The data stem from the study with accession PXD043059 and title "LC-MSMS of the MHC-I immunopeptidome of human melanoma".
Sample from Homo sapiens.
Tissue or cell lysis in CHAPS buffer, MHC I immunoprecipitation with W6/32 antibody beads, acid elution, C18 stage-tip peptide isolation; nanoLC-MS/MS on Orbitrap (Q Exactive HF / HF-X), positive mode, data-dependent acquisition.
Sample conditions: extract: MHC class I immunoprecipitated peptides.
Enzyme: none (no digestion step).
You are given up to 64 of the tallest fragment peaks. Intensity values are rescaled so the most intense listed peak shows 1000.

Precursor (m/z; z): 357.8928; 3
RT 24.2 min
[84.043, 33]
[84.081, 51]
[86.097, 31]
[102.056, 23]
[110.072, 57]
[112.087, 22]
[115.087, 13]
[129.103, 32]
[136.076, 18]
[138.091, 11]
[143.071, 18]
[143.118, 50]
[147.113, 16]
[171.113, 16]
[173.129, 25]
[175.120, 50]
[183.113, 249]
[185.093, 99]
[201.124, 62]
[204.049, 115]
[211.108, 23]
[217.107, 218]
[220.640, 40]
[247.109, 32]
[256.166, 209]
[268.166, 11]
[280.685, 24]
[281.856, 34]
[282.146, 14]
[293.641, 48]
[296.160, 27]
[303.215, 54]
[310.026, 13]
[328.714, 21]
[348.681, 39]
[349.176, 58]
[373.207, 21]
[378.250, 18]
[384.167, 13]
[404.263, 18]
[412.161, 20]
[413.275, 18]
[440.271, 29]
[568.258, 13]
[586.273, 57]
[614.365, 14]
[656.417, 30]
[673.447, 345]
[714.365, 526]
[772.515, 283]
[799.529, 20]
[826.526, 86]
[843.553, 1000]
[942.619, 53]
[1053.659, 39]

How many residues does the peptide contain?
The peptide has 9 residues.

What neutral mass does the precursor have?
(m/z − 1.00728) × 3 = 1070.657 Da.

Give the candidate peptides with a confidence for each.
EVAVLRKTR
Probability correct: 99%

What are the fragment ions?
84.043 is imm E-H2O; 84.081 is imm K-NH3; 86.097 is imm L/I; 102.056 is a1; 112.087 is imm R-NH3; 143.118 is internal-VA-CO; 171.113 is internal-VA; 175.120 is y1; 201.124 is a2; 211.108 is b2-H2O; 280.685 is y4²⁺; 281.856 is y7³⁺; 282.146 is b3-H2O; 328.714 is y5-NH3²⁺; 378.250 is y6-NH3²⁺; 404.263 is y3; 413.275 is y7-H2O²⁺; 440.271 is b8-H2O²⁺; 656.417 is y5-NH3; 673.447 is y5; 772.515 is y6; 826.526 is y7-NH3; 843.553 is y7; 942.619 is y8